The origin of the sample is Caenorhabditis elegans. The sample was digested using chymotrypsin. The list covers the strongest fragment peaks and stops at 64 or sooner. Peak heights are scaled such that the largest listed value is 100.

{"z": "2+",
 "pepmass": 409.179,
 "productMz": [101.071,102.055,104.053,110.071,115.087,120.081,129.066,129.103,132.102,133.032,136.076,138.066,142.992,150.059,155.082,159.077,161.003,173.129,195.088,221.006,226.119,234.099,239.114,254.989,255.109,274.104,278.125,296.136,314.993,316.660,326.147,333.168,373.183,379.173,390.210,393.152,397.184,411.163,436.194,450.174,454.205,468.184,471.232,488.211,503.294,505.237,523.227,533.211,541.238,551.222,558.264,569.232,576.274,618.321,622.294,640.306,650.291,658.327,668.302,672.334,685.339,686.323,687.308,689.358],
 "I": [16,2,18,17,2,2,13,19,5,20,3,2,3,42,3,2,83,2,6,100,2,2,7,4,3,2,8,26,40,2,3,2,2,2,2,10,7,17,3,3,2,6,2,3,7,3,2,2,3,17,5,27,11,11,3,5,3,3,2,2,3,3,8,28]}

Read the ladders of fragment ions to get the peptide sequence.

At charge 2+, a precursor m/z of 409.179 gives a neutral mass of 816.343 Da.

Reading the b ions from the N-terminus, with a proton (1.007) as the start:
b2 159.077: +158.070 = a gap that fits A + S, or G + T (order open)
b3 296.136: +137.059 = H
b4 397.184: +101.048 = T
b5 454.205: +57.021 = G
b6 569.232: +115.027 = D
b7 668.302: +99.070 = V
How far from the last b ion to MH+ minus water? 131.04 = M

So far the sequence reads {158.070}HTGDVM, with masses in place of the unread parts.

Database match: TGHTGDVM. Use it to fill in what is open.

The gap of 158.070 is TG, calculated 158.069.
Calculated mass 816.344 Da; observed 816.343 Da.

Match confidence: very high
Fragment matches: [(150.059, "y(1)+"), (569.232, "b(6)+"), (296.136, "b(3)+"), (104.053, "immonium M"), (411.163, "HTGD internal"), (110.071, "immonium H"), (551.222, "b(6)-H2O+"), (278.125, "b(3)-H2O+"), (397.184, "b(4)+"), (640.306, "a(7)+"), (436.194, "b(5)-H2O+"), (541.238, "a(6)+"), (650.291, "b(7)-H2O+"), (274.104, "TGD internal"), (454.205, "b(5)+"), (159.077, "b(2)+"), (668.302, "b(7)+"), (379.173, "b(4)-H2O+")]